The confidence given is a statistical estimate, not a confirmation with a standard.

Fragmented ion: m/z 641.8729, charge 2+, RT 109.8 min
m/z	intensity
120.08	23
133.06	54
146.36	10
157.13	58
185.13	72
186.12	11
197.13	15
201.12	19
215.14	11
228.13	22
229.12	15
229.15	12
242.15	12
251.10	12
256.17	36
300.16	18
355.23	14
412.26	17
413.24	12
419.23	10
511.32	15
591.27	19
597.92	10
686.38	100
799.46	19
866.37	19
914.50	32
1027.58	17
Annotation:
419.23: y4
686.38: y7
799.46: y8
914.50: y9
1027.58: y10
185.13: b2
256.17: b3
157.13: a2
201.12: int(ID-CO)
228.13: int(GLG)
229.12: int(ID)
300.16: int(AID)
413.24: int(LAID)
First choice: ALAIDLPGLGQSK - very high
Elemental formula: C57H99N15O18 | Theoretical neutral mass: 1281.7293 Da | Error: +1.6 ppm | Intensity explained: 63% | Bonds covered: 6 of 12 | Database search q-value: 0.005 | Neutral mass: 1281.731 Da

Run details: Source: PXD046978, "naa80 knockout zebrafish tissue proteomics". Species sampled: Danio rerio. Conditions of this sample: material: gut; genotype: wild type. Cleaved with trypsin. Tandem mass spectra were obtained on Orbitrap Exploris 480 by means of HCD fragmentation.